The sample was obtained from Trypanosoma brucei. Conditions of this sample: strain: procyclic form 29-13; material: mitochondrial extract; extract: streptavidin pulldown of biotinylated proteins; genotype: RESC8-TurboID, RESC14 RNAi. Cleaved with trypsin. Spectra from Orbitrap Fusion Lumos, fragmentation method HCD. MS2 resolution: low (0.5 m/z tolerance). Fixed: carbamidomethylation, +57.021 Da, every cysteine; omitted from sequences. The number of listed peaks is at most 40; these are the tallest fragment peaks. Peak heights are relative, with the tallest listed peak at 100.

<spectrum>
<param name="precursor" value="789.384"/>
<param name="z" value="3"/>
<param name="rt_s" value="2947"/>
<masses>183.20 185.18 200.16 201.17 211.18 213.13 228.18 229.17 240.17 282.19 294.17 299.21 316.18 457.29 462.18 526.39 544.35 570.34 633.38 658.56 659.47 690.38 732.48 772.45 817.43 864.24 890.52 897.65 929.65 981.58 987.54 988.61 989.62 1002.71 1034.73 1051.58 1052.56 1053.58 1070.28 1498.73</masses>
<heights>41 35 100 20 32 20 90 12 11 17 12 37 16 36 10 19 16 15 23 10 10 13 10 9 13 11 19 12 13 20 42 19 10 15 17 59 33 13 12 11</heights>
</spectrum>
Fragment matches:
200.16,a(2)
228.18,b(2)
1051.58,y(9)
299.21,b(3)
1052.56,y(9) isotope
211.18,b(2)-NH3
526.39,y(9)²⁺ or y(4)-H2O
1034.73,y(18)²⁺
282.19,b(3)-NH3
544.35,y(4)
817.43,y(7)
929.65,y(16)²⁺
690.38,y(18)³⁺
1070.28,y(19)²⁺
294.17,y(2)
864.24,y(15)²⁺
1498.73,y(13)
659.47,y(5)
658.56,b(12)²⁺
Interpretation: NIAPIMDICSTVPHASDHLM(ox)K
Reliability: 0.99
Mods: oxidation on M20
Molecular formula: C100H164N28O32S3
Calculated monoisotopic mass: 2365.1229 Da
Bonds covered: 10 of 20
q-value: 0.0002
Protein's organism: Trypanosoma brucei
Measured neutral mass: 2365.130 Da
Order not fixed by the main ion series: N1-I2, P4-I5, D7-I8, C9-V12, P13-H14, A15-S16, H18-L19, M20-K21